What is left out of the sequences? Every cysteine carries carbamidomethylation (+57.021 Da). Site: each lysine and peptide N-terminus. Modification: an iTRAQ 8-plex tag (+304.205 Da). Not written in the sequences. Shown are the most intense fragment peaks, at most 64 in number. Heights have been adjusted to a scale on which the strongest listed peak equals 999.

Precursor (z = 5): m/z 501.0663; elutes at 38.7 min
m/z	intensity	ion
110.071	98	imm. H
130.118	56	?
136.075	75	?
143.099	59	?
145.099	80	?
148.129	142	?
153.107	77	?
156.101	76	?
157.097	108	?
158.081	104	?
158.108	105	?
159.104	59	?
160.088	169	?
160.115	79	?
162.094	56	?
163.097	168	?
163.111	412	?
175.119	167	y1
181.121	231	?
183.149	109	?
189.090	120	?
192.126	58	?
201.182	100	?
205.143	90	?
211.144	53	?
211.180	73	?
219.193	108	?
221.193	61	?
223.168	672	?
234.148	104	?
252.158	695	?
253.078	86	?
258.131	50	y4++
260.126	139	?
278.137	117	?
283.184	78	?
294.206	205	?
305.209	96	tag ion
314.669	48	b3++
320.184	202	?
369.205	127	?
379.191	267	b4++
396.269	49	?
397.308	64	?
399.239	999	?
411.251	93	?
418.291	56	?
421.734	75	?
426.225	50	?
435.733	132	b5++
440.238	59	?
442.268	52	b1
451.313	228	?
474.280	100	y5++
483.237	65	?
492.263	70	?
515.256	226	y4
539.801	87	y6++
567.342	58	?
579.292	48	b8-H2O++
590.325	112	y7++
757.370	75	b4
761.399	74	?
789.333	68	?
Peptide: HGEEIFGTFTMKPNER, 99%
Modified residues: only the fixed ones
Elemental formula: C97[13C]14H173N29[15N]2O32S
Precursor mass error: -1.7 ppm
Explained intensity: 18%
Cleavages seen: 9 of 15
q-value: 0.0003
Residues the ladder does not order: G2-E3, F6-F9, P13-E15

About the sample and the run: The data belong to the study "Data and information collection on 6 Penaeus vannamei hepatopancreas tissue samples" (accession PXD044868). Origin (species): Penaeus vannamei. Sample conditions: material: hepatopancreas; treatment: white spot syndrome virus infection; time: 12 h post infection. The protease here was trypsin. Data were collected on Q Exactive HF.